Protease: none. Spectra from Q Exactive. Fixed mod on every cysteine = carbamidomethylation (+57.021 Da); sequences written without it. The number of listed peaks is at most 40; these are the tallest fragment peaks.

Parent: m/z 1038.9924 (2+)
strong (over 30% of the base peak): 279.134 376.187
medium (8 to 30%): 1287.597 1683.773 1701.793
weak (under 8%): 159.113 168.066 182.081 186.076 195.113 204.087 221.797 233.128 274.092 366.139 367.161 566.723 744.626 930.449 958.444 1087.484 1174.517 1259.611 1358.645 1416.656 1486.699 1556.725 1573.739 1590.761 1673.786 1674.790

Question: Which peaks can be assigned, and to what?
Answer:
| m/z | ion |
|---|---|
| 182.081 | y1 |
| 279.134 | y2 |
| 376.187 | y3 |
| 367.161 | b4 |
| 958.444 | b9 |
| 1087.484 | b10 |
| 1174.517 | b11 |
| 1287.597 | b12 |
| 1358.645 | b13 |
| 1486.699 | b15 |
| 1573.739 | b16 |
| 1701.793 | b17 |
| 1683.773 | b17-H2O |
| 930.449 | a9 |
| 1259.611 | a12 |
| 1673.786 | a17 |
| 195.113 | internal PP |

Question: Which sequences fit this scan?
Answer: {"(pyro)-QPTGPPPYHESLAGASQPPY": "very strong"}

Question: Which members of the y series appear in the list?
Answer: y1, y2 and y3.